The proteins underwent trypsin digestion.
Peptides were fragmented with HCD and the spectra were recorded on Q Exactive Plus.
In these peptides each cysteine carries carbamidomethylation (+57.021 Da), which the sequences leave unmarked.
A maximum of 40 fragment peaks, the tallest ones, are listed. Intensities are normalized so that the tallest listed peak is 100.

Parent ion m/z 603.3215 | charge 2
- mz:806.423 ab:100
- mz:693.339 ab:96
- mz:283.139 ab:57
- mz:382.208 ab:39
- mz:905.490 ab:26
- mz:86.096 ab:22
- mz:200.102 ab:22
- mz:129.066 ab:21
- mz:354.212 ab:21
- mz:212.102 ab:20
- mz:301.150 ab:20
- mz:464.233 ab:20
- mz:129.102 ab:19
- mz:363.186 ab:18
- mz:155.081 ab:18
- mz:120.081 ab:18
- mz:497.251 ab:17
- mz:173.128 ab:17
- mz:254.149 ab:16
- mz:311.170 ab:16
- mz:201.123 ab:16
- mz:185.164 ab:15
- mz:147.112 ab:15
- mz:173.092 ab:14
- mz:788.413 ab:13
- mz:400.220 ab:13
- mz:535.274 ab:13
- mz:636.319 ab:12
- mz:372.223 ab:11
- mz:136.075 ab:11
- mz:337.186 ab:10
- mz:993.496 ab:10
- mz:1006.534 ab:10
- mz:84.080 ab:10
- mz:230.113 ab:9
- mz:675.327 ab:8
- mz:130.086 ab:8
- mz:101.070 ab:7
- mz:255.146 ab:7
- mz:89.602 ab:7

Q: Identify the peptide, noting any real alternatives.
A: AGATVIGTATSEK
Confidence: 99%

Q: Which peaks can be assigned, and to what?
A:
84.080  K-NH3 immonium
86.096  L/I immonium
101.070  a2
129.066  b2
129.102  y1-H2O
130.086  y1-NH3
147.112  y1
155.081  int(AT-H2O)
173.092  int(AT)
173.128  int(TV-CO)
200.102  b3
201.123  int(TV)
212.102  int(GAT-H2O)
230.113  int(GAT)
283.139  b4-H2O
301.150  b4
363.186  y3
372.223  a5
382.208  b5-H2O
400.220  b5
464.233  y4
535.274  y5
636.319  y6
675.327  y7-H2O
693.339  y7
788.413  y8-H2O
806.423  y8
905.490  y9
1006.534  y10

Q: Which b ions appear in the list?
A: b2, b3, b4 and b5.

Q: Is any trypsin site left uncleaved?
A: The peptide contains none.

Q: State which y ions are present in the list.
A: y1, y3, y4, y5, y6, y7, y8, y9 and y10.